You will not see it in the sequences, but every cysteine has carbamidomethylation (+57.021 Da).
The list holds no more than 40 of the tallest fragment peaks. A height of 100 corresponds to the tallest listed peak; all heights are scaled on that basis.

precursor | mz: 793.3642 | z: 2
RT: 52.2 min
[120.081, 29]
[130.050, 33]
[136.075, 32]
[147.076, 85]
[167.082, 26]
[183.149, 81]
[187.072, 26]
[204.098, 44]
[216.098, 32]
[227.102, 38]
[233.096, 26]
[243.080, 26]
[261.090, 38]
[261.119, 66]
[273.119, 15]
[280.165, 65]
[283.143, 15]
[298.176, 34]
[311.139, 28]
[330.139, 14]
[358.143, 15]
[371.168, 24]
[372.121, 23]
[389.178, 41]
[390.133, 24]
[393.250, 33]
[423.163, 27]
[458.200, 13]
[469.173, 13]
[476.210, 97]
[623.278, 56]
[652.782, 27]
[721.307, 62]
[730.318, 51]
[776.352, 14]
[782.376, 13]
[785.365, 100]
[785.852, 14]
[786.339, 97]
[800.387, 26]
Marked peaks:
mz,ion
147.076,y1 +Q
204.098,y2 +G
261.119,y3 +G
389.178,y4 +Q
476.210,y5 +S
623.278,y6 +F
786.339,y7 +Y
261.090,b2 +EM
390.133,b3 +E
800.387,b7
130.050,y1-NH3
187.072,y2-NH3
371.168,y4-H2O
458.200,y5-H2O
243.080,b2-H2O
372.121,b3-H2O
469.173,b4-H2O
782.376,b7-H2O
233.096,a2
216.098,int(SQ)
227.102,int(EP)
273.119,int(SQG)
280.165,int(PIS-H2O)
283.143,int(YF-CO)
298.176,int(PIS)
311.139,int(YF)
330.139,int(SQGG)
358.143,int(MEP)
120.081,immonium F
136.075,immonium Y
Plausible peptides: {"EMEPISIYFSQGGQ": "99%"}
PTMs: none | Calculated monoisotopic mass: 1584.7130 Da | Error: +0.5 ppm | Intensity explained: 71% | From protein: V-set and immunoglobulin domain-containing protein 1 (VSIG1, Q86XK7) | Position in protein: 66-79 | Protein's organism: Homo sapiens | Neutral mass: 1584.714 Da

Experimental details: This one is from Homo sapiens. The technique used to fragment the peptides was HCD.